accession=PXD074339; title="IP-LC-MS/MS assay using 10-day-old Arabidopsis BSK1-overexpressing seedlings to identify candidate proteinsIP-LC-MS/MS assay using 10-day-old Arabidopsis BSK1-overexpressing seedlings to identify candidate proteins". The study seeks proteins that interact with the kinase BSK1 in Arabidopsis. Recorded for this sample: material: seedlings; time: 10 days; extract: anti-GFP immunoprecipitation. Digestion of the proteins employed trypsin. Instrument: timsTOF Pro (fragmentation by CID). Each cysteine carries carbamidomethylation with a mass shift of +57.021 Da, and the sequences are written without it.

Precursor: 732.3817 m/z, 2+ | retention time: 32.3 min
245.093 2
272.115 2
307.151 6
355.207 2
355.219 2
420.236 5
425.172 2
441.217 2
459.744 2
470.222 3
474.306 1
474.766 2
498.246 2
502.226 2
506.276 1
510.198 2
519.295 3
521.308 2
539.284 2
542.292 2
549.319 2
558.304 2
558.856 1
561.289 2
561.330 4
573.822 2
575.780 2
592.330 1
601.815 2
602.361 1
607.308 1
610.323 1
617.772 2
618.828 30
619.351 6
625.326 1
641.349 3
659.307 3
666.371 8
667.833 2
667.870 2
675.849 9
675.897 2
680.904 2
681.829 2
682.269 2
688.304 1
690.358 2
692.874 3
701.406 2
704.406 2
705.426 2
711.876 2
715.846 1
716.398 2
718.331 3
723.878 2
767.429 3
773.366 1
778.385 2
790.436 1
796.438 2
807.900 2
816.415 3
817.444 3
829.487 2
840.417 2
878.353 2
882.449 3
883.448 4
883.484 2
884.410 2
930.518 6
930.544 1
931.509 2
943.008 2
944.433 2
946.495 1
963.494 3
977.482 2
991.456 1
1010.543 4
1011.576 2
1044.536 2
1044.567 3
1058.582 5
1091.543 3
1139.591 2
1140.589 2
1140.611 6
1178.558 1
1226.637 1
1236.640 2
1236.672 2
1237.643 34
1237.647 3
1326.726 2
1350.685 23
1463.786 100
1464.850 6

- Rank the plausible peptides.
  {"LNPEKDTFVLCK": 0.99}

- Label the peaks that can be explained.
  307.15 y2+, 420.24 y3+, 519.30 y4+, 561.29 y9-H2O++, 618.83 y10++, 666.37 y5+, 675.85 y11++, 723.88 precursor-NH3++, 767.43 y6+, 882.45 y7+, 1010.54 y8+, 1044.54 b9+, 1139.59 y9+, 1140.59 b10-NH3+, 1236.64 y10+, 1237.65 y10+ isotope, 1350.69 y11+

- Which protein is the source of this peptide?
  Rhodanese-like/PpiC domain-containing protein 12, chloroplastic (At5g19370, Q93WI0), residues 247 to 258; the same sequence is also encoded elsewhere (other genes: 3).

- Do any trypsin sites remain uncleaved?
  Missed cleavage count: 1; located after K5.